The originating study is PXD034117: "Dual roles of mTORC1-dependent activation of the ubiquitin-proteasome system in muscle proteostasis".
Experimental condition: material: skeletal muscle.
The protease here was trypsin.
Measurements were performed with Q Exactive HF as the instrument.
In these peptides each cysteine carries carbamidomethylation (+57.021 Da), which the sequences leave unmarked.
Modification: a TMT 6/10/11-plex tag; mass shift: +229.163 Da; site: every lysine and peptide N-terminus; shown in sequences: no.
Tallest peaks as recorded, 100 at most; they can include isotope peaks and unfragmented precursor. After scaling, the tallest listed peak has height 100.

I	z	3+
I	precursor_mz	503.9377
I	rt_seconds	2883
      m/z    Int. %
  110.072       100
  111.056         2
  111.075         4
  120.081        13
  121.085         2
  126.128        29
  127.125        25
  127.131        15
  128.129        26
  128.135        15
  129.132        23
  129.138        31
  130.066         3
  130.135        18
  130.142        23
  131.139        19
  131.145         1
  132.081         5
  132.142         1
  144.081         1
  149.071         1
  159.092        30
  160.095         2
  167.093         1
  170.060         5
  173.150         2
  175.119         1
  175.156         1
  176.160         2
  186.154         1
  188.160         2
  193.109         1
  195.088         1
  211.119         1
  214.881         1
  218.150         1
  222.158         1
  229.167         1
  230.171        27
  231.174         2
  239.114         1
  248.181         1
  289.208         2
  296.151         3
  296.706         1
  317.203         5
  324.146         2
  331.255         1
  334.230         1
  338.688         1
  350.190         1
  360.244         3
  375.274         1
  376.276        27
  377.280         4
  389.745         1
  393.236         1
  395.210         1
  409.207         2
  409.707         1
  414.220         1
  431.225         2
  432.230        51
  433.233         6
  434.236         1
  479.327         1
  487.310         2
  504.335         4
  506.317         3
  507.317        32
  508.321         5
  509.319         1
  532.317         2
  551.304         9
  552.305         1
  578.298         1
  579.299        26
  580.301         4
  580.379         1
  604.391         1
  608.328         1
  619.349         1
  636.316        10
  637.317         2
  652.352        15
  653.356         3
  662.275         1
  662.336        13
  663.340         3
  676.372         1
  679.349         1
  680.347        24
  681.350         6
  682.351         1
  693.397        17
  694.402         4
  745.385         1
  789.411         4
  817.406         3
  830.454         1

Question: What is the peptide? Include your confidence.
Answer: SDFTHWMK [near certain, 99%]

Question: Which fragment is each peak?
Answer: imm. H at 110.072; imm. H iso1 at 111.075; imm. F at 120.081; imm. F iso1 at 121.085; reporter at 126.128; reporter at 127.125; reporter at 127.131; reporter at 128.129; reporter at 128.135; reporter at 129.132; reporter at 129.138; reporter at 130.135; reporter at 130.142; reporter at 131.139; reporter at 131.145; reporter iso1 at 132.142; imm. W at 159.092; imm. W iso1 at 160.095; int(TH-CO) at 211.119; whole tag at 230.171; whole tag iso1 at 231.174; int(TH) at 239.114; a1 at 289.208; int(HW-CO) at 296.151; b1 at 317.203; int(HW) at 324.146; y3-NH3^2 at 338.688; y1 at 376.276; y1 iso1 at 377.280; b5^2 at 409.207; b5^2 iso1 at 409.707; b2-H2O at 414.220; b2 at 432.230; b2 iso1 at 433.233; b2 iso2 at 434.236; y2 at 507.317; y2 iso1 at 508.321; y2 iso2 at 509.319; a3 at 551.304; a3 iso1 at 552.305; b3 at 579.299; b3 iso1 at 580.301; a4 at 652.352; a4 iso1 at 653.356; b4-H2O at 662.336; b4-H2O iso1 at 663.340; y3-NH3 at 676.372; b4 at 680.347; b4 iso1 at 681.350; b4 iso2 at 682.351; y3 at 693.397; y3 iso1 at 694.402; a5 at 789.411; b5 at 817.406; y4 at 830.454